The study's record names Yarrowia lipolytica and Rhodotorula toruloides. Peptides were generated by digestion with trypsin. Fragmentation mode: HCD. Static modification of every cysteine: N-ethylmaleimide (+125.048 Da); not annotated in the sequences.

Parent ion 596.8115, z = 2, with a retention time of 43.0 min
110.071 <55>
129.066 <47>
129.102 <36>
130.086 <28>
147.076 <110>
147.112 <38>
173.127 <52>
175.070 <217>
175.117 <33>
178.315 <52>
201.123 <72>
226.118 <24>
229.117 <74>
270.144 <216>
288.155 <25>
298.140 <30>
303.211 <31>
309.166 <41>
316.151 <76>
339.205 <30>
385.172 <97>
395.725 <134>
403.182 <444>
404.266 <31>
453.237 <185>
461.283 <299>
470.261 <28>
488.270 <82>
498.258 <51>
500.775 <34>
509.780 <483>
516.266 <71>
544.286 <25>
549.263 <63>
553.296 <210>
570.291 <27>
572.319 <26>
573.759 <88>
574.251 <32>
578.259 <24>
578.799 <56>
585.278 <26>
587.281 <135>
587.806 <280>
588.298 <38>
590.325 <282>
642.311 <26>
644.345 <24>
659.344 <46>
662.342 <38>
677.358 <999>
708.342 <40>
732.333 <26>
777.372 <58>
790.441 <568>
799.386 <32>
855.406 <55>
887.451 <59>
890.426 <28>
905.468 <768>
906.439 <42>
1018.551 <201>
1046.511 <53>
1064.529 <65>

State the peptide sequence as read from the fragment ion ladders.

The 2+ precursor ion, m/z 596.8115, has neutral mass 1191.608 Da.

Start at 19.018 (water plus a proton) and follow the y series from the C-terminus:
y1 147.112: +128.094 = K
y2 303.211: +156.099 = R
y4 461.283: +158.072 = maybe A + S, or G + T; order not shown
y5 590.325: +129.042 = E
y6 677.358: +87.033 = S
y7 790.441: +113.083 = L/I
y8 905.468: +115.027 = D
y9 1018.551: +113.083 = L/I
From the last y ion up to MH+: 174.06 = maybe S + S

Reading the b ions from the N-terminus, with a proton (1.007) as the start:
b2 175.070: +174.063 = maybe S + S
b3 288.155: +113.085 = L/I
b4 403.182: +115.027 = D
b5 516.266: +113.084 = L/I
b 1046.511: +530.245 = a gap (residues unknown)
How far from the last b ion to MH+ minus water? 128.09 = K

Reading, N- to C-terminus: [174.063]LDLSE[158.072]RK (unresolved stretches are given as masses). L stands for leucine or isoleucine, which have the same mass.

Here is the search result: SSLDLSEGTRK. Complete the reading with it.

174.063 Da is SS, whose residues add up to 174.064.
158.072 Da is GT, whose residues add up to 158.069.
Its calculated mass is 1191.610 Da, and the precursor gives 1191.608.

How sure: almost certain, 99%
Explained peaks: 129.102: y1-H2O+, 130.086: y1-NH3+, 147.076: a2+, 147.112: y1+, 173.127: int SL-CO, 175.070: b2+, 201.123: int SL, 229.117: int LD, 270.144: b3-H2O+, 288.155: b3+, 298.140: int SLD-H2O, 303.211: y2+, 316.151: int SLD, 385.172: b4-H2O+, 395.725: y7++, 403.182: b4+, 453.237: y8++, 461.283: y4+, 488.270: a5+, 498.258: b5-H2O+, 500.775: y9-H2O++, 509.780: y9++, 516.266: b5+, 544.286: y10-H2O++, 553.296: y10++, 572.319: y5-H2O+, 587.806: precursor-H2O++, 588.298: precursor-NH3++, 590.325: y5+, 659.344: y6-H2O+, 677.358: y6+, 790.441: y7+, 887.451: y8-H2O+, 905.468: y8+, 1018.551: y9+, 1046.511: b10+